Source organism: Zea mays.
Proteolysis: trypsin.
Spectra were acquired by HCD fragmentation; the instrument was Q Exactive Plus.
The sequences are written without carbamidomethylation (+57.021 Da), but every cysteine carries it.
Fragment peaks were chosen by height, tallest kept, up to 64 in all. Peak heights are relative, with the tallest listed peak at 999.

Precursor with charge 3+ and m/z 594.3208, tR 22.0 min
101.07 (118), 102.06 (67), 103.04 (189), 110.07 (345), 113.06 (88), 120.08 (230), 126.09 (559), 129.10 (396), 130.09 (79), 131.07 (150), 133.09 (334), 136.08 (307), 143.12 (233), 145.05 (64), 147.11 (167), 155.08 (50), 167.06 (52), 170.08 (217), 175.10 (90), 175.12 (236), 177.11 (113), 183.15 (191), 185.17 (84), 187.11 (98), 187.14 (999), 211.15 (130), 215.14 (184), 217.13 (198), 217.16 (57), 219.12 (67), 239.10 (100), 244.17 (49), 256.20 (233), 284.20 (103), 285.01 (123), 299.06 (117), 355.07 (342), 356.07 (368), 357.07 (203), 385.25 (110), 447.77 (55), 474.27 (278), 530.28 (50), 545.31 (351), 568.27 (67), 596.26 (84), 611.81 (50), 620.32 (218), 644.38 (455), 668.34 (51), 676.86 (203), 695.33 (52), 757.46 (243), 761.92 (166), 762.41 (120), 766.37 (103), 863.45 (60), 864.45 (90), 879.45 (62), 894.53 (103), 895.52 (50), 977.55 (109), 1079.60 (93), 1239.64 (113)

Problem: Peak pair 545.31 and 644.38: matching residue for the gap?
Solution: Observed 99.07, residue mass 99.07, matched to valine (V).

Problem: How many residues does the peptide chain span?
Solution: 15 residues long.

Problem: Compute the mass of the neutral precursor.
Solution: 1779.941 Da, i.e. (m/z − 1.00728) × 3.

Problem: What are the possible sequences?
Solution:
* TLK[+86.0004]ICANHLVAPTTR, near certain

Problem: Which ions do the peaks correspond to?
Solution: 110.07 [Imm-H], 175.12 [y1], 187.14 [a2], 215.14 [b2], 284.20 [internal-LVA], 447.77 [y8^2], 474.27 [y4], 545.31 [y5], 611.81 [y11-NH3^2], 620.32 [y11^2], 644.38 [y6], 668.34 [y12-NH3^2], 676.86 [y12^2], 757.46 [y7], 894.53 [y8], 895.52 [y8 iso1], 1079.60 [y10], 1239.64 [y11]

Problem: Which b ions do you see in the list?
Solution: b2.

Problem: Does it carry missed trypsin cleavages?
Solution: Zero.